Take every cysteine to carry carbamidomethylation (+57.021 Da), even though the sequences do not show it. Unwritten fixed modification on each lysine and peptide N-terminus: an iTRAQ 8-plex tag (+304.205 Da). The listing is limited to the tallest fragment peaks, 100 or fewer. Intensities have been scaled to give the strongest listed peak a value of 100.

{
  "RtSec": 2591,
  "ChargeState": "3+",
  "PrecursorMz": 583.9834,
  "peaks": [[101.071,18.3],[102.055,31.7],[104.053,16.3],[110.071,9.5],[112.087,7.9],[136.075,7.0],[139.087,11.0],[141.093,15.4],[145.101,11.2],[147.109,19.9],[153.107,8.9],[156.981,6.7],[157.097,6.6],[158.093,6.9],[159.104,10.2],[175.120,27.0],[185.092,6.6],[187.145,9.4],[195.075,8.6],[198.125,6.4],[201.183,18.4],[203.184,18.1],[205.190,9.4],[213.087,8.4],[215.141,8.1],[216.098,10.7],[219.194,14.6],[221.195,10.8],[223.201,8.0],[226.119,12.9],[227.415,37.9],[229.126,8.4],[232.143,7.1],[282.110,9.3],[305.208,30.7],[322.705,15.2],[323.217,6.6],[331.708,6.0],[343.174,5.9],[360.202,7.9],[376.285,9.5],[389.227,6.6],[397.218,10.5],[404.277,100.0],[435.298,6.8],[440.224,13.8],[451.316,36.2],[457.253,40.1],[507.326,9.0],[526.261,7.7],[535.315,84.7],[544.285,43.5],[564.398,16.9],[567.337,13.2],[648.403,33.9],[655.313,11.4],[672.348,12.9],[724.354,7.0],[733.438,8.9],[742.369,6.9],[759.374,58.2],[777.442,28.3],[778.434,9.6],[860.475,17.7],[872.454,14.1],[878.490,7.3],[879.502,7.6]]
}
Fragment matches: 175.120: y1 +R, 232.143: y2 +G, 360.202: y3 +Q, 457.253: y4 +P, 229.126: y4(2+), 544.285: y5 +S, 672.348: y6 +Q, 759.374: y7 +S, 872.454: y8 +L, 404.277: b1 +V, 535.315: b2 +M, 648.403: b3 +L, 777.442: b4 +E, 878.490: b5 +T, 158.093: y1-17, 343.174: y3-17, 440.224: y4-17, 655.313: y6-17, 860.475: b5-18, 376.285: a1, 507.326: a2, 157.097: internal-SP-28, 185.092: internal-SP, 187.145: internal-TL-28, 198.125: internal-PQ-28, 215.141: internal-TL, 216.098: internal-SQ, 226.119: internal-PQ, 101.071: imm. Q, 102.055: imm. E, 104.053: imm. M, 112.087: imm. R-17
Putative peptide: VMLETLSQSPQGR, high, 99%
Modified residues: only the fixed ones
Elemental formula: C67[13C]7H128N21[15N]O24S
Precursor mass error: -6.5 ppm
Intensity explained: 61%
Bond coverage: 12 of 12
Precursor neutral mass: 1748.928 Da

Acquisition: organism=Capra hircus. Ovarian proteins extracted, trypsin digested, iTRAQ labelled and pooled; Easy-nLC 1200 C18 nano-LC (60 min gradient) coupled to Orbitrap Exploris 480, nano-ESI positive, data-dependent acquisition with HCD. Conditions of this sample: strain: Anhui white goat; material: ovary; itraq mix: prepubertal and pubertal ovaries. Digestion was done with trypsin.